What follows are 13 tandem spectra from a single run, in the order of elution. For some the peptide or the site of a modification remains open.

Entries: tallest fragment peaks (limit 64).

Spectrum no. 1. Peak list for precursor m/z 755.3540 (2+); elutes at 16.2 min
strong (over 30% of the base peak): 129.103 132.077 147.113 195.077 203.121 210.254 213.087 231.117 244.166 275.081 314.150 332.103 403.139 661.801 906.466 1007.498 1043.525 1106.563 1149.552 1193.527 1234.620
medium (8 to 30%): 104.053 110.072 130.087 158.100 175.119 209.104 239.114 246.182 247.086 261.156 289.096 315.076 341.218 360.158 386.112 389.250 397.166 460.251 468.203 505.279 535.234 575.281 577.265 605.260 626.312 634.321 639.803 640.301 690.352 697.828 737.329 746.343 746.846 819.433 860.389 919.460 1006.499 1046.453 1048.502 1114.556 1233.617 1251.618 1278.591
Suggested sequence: NC(cam)GAVSTQWDKNK picked at isotope +2
Match probability: 0.99
PTMs: carbamidomethylation on C2 | Monoisotopic mass: 1506.6885 Da | Bonds covered: 9 of 12 | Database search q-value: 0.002 | Protein: Uncharacterized protein LOC116290838 (LOC116290838, A0A6P8HMD9) | Residues the ladder does not order: N1-C2, T7-Q8, W9-D10
Annotated peaks:
129.103  y1-H2O
130.087  y1-NH3
147.113  y1
247.086  a2
261.156  y2
275.081  b2
315.076  b3-NH3
332.103  b3
386.112  b4-NH3
389.250  y3
403.139  b4
690.352  y5
919.460  y7
1006.499  y8
1007.498  y8 13C
1233.617  y11
1234.620  y11 13C

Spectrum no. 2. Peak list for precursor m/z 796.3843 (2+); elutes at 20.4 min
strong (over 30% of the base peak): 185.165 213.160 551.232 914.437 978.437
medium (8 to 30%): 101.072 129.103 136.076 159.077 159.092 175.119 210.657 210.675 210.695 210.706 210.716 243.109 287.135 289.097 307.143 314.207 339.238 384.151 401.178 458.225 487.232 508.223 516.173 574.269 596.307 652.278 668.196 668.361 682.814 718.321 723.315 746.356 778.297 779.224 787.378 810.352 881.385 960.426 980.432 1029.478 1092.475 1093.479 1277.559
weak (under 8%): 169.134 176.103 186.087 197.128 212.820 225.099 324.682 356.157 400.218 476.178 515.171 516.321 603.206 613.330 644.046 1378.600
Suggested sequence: IVTGQNPASATPM(ox)C(cam)K picked at isotope +1
Match probability: 0.85
Runners-up: IVTGQNPASATP(ox)MC(cam)K picked at isotope +1 (prob. 0.10)
Positional isomers that this scan does not fully resolve.
PTMs: oxidation on M13 and carbamidomethylation on C14 | Monoisotopic mass: 1589.7542 Da | Bonds covered: 10 of 14 | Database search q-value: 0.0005 | Protein: Glyoxalase 3-like (LOC116288450, A0A6P8HEU5) | Residues the ladder does not order: I1-V2, G4-Q5, P12-M13, C14-K15
Annotated peaks (first sequence):
101.072  Q immonium
129.103  y1-H2O
159.077  internal TG
185.165  a2
186.087  internal GQ
213.160  b2
243.109  internal QN
287.135  internal TGQ
307.143  y2
314.207  b3
401.178  internal TGQN
487.232  y4-CH4SO
551.232  y4
596.307  b6-NH3
613.330  b6
652.278  y5
723.315  y6
787.378  precursor-NH3++
810.352  y7
881.385  y8
914.437  y9-CH4SO
960.426  y9-H2O
978.437  y9
1092.475  y10
1093.479  y10 13C
1277.559  y12
1378.600  y13

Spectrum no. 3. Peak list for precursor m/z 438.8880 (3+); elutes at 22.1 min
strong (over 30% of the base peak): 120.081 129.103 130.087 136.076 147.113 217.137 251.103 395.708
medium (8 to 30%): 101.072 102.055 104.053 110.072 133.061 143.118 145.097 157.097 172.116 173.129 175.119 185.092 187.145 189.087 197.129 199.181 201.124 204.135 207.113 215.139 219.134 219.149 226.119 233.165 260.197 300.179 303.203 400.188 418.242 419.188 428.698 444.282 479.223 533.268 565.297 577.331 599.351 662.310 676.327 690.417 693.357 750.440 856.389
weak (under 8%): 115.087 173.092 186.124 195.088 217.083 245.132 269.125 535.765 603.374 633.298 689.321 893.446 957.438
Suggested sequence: MLITGHEDGSVR
Match probability: 0.99
PTMs: none | Monoisotopic mass: 1313.6398 Da | Bonds covered: 8 of 11 | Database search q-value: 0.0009 | Protein: Lethal(2) giant larvae protein homolog 1-like isoform X1 (LOC116296285, A0A6P8I5D4) | Residues the ladder does not order: M1-L2, G9-V11
Annotated peaks:
102.055  E immonium
104.053  M immonium
110.072  H immonium
175.119  y1
217.137  a2
245.132  b2
400.188  y7++
418.242  y4
428.698  y8++
479.223  y9++
533.268  y5
535.765  y10++
662.310  y6
856.389  y8
957.438  y9

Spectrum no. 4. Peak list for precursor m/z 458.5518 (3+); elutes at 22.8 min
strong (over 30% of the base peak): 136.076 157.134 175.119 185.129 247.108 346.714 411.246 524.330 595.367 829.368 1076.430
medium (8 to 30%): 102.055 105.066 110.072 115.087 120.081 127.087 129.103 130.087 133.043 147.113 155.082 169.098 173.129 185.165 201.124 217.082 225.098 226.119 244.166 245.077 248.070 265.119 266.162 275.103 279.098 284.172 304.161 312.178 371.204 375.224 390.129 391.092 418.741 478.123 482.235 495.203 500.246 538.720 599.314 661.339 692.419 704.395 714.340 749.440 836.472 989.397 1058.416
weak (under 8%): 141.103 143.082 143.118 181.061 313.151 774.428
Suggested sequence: IALSC(cam)DDVESHK
Match probability: 0.99
PTMs: carbamidomethylation on C5 | Monoisotopic mass: 1372.6293 Da | Bonds covered: 10 of 11 | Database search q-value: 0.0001 | Protein: Peroxiredoxin-6-like (LOC116304834, A0A6P8IU89) | Residues the ladder does not order: I1-A2
Annotated peaks:
102.055  E immonium
110.072  H immonium
129.103  y1-H2O
130.087  y1-NH3
133.043  C(cam) immonium
147.113  y1
157.134  a2
185.129  b2
266.162  y2-H2O
284.172  y2
371.204  y3
391.092  internal C(cam)DD
478.123  internal SC(cam)DD
482.235  y4-H2O
495.203  y8++
500.246  y4
538.720  y9++
599.314  y5
714.340  y6
829.368  y7
989.397  y8
1058.416  y9-H2O
1076.430  y9

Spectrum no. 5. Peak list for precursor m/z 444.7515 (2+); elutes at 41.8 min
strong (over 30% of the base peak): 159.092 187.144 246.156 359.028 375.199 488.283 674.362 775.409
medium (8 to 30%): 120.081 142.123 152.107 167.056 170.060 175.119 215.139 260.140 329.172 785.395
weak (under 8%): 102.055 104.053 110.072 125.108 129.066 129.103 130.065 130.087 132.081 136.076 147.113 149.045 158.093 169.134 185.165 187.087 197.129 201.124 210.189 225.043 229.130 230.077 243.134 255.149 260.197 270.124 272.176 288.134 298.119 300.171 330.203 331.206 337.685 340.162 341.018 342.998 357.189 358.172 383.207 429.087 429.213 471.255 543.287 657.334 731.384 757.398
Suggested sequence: LTWLEAR
Match probability: 0.99
PTMs: none | Monoisotopic mass: 887.4865 Da | Bonds covered: 6 of 6 | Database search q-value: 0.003 | Protein: Clathrin heavy chain (LOC116303332, A0A6P8IR16) | Residues the ladder does not order: none
Annotated peaks:
102.055  E immonium
158.093  y1-NH3
159.092  W immonium
175.119  y1
187.144  a2
197.129  b2-H2O
215.139  b2
229.130  y2-NH3
243.134  internal LE
246.156  y2
260.140  internal TW-CO
270.124  internal TW-H2O
272.176  internal WL-CO
288.134  internal TW
300.171  internal WL
329.172  y5-NH3++
337.685  y5++
357.189  y3-H2O
358.172  y3-NH3
375.199  y3
383.207  b3-H2O
429.213  internal WLE
471.255  y4-NH3
488.283  y4
657.334  y5-NH3
674.362  y5
757.398  y6-H2O
775.409  y6

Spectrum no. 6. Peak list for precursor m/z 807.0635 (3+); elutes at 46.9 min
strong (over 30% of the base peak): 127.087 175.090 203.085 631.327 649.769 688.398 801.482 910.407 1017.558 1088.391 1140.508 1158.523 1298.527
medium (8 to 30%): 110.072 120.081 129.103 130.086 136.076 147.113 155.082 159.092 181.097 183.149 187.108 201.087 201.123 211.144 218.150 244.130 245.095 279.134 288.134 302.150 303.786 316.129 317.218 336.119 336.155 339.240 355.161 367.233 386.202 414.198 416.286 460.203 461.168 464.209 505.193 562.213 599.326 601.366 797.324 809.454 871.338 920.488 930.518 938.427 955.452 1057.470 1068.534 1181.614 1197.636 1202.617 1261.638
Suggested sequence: AMAE(me)EQHVFTPM(ox)SELSGQVVAK
Match probability: 0.30
Runners-up: AMAEE(me)QHVFTPM(ox)SELSGQVVAK (prob. 0.30); anything else (prob. 0.40)
Positional isomers that this scan does not fully resolve.
Annotated peaks (first sequence):
110.072  H immonium
120.081  F immonium
129.103  y1-H2O
130.086  y1-NH3
147.113  y1
175.090  a2
201.123  y2-NH3
203.085  b2
218.150  y2
245.095  internal PM(ox)
317.218  y3
386.202  internal LSGQ
416.286  y4
461.168  internal PM(ox)SE
599.326  y12-CH4SO++
601.366  y6
631.327  y12++
688.398  y7
801.482  y8
910.407  b8
930.518  y9
1017.558  y10
1057.470  b9
1140.508  b10-H2O
1158.523  b10
1261.638  y12

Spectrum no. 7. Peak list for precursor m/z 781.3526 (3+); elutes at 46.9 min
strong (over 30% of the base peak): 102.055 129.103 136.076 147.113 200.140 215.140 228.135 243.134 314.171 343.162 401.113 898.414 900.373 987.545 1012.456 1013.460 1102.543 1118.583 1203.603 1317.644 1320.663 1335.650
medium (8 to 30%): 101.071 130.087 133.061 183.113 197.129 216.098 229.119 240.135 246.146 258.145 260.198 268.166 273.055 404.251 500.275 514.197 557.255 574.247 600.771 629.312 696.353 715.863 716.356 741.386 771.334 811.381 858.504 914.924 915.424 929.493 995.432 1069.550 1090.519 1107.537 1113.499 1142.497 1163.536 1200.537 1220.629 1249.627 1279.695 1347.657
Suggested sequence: C(pyrocam)EQIKEELESTNSDYEKEK
Match probability: 0.75
Runners-up: anything else (prob. 0.25)
Annotated peaks:
101.071  Q immonium
102.055  E immonium
129.103  y1-H2O
130.087  y1-NH3
136.076  Y immonium
147.113  y1
258.145  y2-H2O
273.055  b2
401.113  b3
404.251  y3
500.275  internal IKEE
514.197  b4
557.255  y9++
600.771  y10++
696.353  y5
771.334  b6
811.381  y6
898.414  y7
900.373  b7
914.924  y15++
915.424  y15++ 13C
1012.456  y8
1013.460  b8
1113.499  y9
1142.497  b9
1200.537  y10

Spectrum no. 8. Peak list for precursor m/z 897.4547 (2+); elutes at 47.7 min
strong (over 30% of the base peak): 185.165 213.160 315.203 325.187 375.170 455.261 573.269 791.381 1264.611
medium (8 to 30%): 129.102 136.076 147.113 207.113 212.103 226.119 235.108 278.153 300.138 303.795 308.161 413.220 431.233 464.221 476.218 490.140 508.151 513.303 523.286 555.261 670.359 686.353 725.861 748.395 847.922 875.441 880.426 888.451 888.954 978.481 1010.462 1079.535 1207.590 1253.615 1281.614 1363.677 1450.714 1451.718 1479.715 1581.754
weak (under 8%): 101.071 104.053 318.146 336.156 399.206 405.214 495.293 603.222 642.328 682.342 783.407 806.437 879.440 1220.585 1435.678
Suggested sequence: VIMSVGGATGDGTLPTPAK + a sodium ion in place of a proton (+21.982 Da) (site open)
Match probability: 0.90
Protein: chitinase (LOC116307000, A0A6P8J0J2)
Annotated peaks:
104.053  M immonium
129.102  y1-H2O
147.113  y1
185.165  a2
213.160  b2
300.138  internal MSV-H2O
315.203  y3
318.146  internal MSV
375.170  internal MSVG
413.220  b4-H2O
431.233  b4
495.293  y5-H2O
513.303  y5
682.342  y15++
725.861  y16++
791.381  y17++
847.922  y18++
888.451  precursor-H2O++
888.954  precursor-NH3++
978.481  y10
1010.462  b11
1079.535  y11
1207.590  y13
1253.615  a14
1264.611  y14
1281.614  b14
1363.677  y15
1450.714  y16
1451.718  a16
1479.715  b16
1581.754  y17

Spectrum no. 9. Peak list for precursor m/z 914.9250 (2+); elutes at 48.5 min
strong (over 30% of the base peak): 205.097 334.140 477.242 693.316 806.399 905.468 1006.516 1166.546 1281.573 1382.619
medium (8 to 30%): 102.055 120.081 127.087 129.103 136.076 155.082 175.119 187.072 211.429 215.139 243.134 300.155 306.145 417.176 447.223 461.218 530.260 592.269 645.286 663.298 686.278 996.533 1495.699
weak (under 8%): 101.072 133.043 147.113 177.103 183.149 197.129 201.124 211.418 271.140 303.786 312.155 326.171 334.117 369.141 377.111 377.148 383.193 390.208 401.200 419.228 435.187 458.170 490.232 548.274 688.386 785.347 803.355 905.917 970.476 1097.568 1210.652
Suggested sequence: no reliable match

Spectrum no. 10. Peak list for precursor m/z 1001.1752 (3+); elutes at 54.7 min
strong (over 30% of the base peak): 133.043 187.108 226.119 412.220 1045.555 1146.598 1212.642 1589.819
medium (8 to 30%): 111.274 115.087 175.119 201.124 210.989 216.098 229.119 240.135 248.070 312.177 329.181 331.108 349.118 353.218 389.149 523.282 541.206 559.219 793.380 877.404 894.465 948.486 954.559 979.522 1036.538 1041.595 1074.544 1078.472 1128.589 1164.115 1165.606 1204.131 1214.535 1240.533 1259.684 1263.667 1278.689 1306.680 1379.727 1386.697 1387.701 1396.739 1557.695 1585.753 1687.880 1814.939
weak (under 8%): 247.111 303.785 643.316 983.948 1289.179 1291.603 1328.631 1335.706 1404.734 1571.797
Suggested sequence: VEC(cam)STPAPIDAVVYQHLTPAGPSANIHR picked at isotope +1
Match probability: 0.90
PTMs: carbamidomethylation on C3 | Monoisotopic mass: 2999.4923 Da | Bonds covered: 7 of 27 | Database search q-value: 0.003 | Protein: Collagen triple helix repeat-containing protein 1-like isoform X1 (LOC116299075, A0A6P8I4T5) | Residues the ladder does not order: V1-E2, S4-T5, P8-I26
Annotated peaks:
133.043  C(cam) immonium
175.119  y1
201.124  a2
226.119  internal PAG
229.119  b2
312.177  y2
331.108  internal C(cam)ST-H2O
349.118  internal C(cam)ST
389.149  b3
559.219  b5-H2O
1128.589  y21++
1164.115  y22++
1204.131  y23-NH3++
1212.642  y23++
1306.680  y25++
1386.697  y26++

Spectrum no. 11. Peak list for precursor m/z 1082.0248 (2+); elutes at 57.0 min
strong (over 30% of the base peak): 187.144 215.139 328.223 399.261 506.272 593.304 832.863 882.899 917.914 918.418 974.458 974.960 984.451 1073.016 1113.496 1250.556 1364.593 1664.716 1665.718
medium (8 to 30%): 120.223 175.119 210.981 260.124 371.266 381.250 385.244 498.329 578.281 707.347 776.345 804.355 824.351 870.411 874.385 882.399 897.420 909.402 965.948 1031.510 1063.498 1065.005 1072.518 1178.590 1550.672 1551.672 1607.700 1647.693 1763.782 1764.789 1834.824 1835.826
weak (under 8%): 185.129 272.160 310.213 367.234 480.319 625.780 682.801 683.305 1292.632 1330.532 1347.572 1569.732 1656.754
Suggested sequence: TLLAVGGWNHENYNSPFSR picked at isotope +1
Match probability: 0.99
PTMs: none | Monoisotopic mass: 2161.0341 Da | Bonds covered: 15 of 18 | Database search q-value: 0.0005 | Protein: Acidic mammalian chitinase-like (LOC116307680, A0A6P8J1N3) | Residues the ladder does not order: T1-L2, P16-S18
Annotated peaks:
175.119  y1
185.129  internal LA
187.144  a2
215.139  b2
310.213  b3-H2O
328.223  b3
371.266  a4
381.250  b4-H2O
399.261  b4
480.319  b5-H2O
498.329  b5
506.272  y4
593.304  y5
625.780  y10++
682.801  y11++
683.305  y11++ 13C
707.347  y6
804.355  y13++
824.351  y14-NH3++
832.863  y14++
870.411  y7
882.399  y15++
882.899  y15++ 13C
909.402  y16-NH3++
917.914  y16++
918.418  y16++ 13C
965.948  y17-NH3++
974.458  y17++
974.960  y17++ 13C
984.451  y8
1072.518  precursor-H2O++
1073.016  precursor-NH3++
1113.496  y9
1178.590  b11
1250.556  y10
1292.632  b12
1347.572  y11-NH3
1364.593  y11
1550.672  y12
1551.672  y12 13C
1569.732  b14
1607.700  y13
1647.693  y14-NH3
1664.716  y14
1665.718  y14 13C
1763.782  y15
1764.789  y15 13C
1834.824  y16
1835.826  y16 13C

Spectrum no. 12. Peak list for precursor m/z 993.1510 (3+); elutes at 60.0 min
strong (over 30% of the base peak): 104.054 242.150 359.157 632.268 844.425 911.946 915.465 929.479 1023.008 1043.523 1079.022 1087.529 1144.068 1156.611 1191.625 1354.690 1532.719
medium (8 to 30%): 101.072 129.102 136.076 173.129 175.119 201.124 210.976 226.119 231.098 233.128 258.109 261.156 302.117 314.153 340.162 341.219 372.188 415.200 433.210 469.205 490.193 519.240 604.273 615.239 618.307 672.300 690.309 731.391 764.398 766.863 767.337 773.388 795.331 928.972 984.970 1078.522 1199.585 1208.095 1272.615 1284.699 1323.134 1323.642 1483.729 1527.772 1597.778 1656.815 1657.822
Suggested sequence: LSMTEQIEGMTVENEKLQAANNELQR picked at isotope +1
Match probability: 0.99
PTMs: none | Monoisotopic mass: 2975.4328 Da | Bonds covered: 17 of 25 | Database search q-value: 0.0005 | Protein: Rootletin-like isoform X1 (LOC116290534, A0A6P8HCS5) | Residues the ladder does not order: L1-S2, G9-M10, T11-V12, N14-E15, N21-Q25
Annotated peaks:
101.072  Q immonium
104.054  M immonium
173.129  a2
175.119  y1
201.124  b2
231.098  internal TE
242.150  internal QI
258.109  internal EQ
314.153  b3-H2O
359.157  internal TEQ
372.188  internal NEK
415.200  b4-H2O
433.210  b4
490.193  internal MTEQ
672.300  b6-H2O
690.309  b6
764.398  y13++
773.388  y6
844.425  y7
915.465  y8
928.972  y16++
929.479  y16++ 13C
1023.008  y18++
1043.523  y9
1078.522  y19-H2O++
1079.022  y19-NH3++
1087.529  y19++
1144.068  y20++
1156.611  y10
1199.585  y21-NH3++
1208.095  y21++
1272.615  y22++
1284.699  y11
1323.134  y23++
1323.642  y23++ 13C
1527.772  y13
1656.815  y14
1657.822  y14 13C

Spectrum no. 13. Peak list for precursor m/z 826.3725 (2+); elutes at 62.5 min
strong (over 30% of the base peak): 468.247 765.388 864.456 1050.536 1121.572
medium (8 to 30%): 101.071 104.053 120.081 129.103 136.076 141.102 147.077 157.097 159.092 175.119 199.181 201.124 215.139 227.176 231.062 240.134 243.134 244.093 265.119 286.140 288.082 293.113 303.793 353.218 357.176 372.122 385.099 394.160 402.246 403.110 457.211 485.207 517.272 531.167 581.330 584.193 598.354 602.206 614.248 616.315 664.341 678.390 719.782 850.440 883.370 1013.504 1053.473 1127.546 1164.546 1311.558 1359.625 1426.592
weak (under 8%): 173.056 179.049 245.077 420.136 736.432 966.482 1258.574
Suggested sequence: DDGDQAWVTFDQVR
Match probability: 0.99
PTMs: none | Monoisotopic mass: 1650.7274 Da | Bonds covered: 11 of 13 | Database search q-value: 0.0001 | Protein: Uncharacterized protein LOC116303199 (LOC116303199, A0A6P8IQL5) | Residues the ladder does not order: Q12-V13
Annotated peaks:
101.071  Q immonium
120.081  F immonium
159.092  W immonium
173.056  internal DG
175.119  y1
201.124  internal VT
231.062  b2
244.093  internal DQ
288.082  b3
385.099  b4-H2O
402.246  y3
403.110  b4
517.272  y4
531.167  b5
584.193  b6-H2O
602.206  b6
616.315  y10-H2O++
664.341  y5
765.388  y6
864.456  y7
1050.536  y8
1121.572  y9

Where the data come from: The sample material stems from Actinia fragacea. Sample details: extract: SDT buffer protein extract, trypsin digest. Digestion enzyme: trypsin. For these measurements the instrument was Q Exactive HF and fragmentation was done by HCD.